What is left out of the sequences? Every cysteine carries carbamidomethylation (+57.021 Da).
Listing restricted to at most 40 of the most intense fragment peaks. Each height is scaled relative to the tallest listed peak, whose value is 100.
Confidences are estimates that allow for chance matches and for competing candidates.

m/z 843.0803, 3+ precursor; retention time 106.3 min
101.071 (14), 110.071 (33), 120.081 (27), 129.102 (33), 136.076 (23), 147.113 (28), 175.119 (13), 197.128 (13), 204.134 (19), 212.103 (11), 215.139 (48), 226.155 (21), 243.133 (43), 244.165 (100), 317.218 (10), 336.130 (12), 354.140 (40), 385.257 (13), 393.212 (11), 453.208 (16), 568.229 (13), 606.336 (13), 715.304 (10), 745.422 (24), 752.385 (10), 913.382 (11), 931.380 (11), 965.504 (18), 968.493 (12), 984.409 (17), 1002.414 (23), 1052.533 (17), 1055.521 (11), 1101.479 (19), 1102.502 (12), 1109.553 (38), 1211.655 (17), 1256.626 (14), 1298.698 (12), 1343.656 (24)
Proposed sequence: SEHVDFESAVQSPVYHTAWIPK
Conf.: confident
Lower-ranked matches: none
PTMs: none
Formula: C116H167N29O35
Monoisotopic mass: 2526.2179 Da
Precursor mass error: +0.4 ppm
Backbone bonds with an ion: 11 of 21
Species: Mus musculus
Neutral mass: 2526.219 Da
Order not shown by the fragments: S1-H3, E7-S8, P13-I20
Fragment matches:
101.071 14 Imm-Q
110.071 33 Imm-H
120.081 27 Imm-F
129.102 33 y1-H2O
136.076 23 Imm-Y
147.113 28 y1
175.119 13 unassigned
197.128 13 int. PV
204.134 19 unassigned
212.103 11 unassigned
215.139 48 unassigned
226.155 21 y2-H2O
243.133 43 unassigned
244.165 100 y2
317.218 10 unassigned
336.130 12 b3-H2O
354.140 40 b3
385.257 13 unassigned
393.212 11 unassigned
453.208 16 b4
568.229 13 b5
606.336 13 y10²⁺
715.304 10 b6
745.422 24 unassigned
752.385 10 unassigned
913.382 11 unassigned
931.380 11 b8
965.504 18 unassigned
968.493 12 unassigned
984.409 17 b9-H2O
1002.414 23 b9
1052.533 17 unassigned
1055.521 11 unassigned
1101.479 19 b10
1102.502 12 unassigned
1109.553 38 unassigned
1211.655 17 y10
1256.626 14 unassigned
1298.698 12 y11
1343.656 24 unassigned

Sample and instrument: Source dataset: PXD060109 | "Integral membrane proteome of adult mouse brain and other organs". The sample derives from Mus musculus. Conditions of this sample: genotype: wild type; material: lung; extract: integral membrane fraction (carbonate-extracted); time: adult. Cleavage enzyme: trypsin.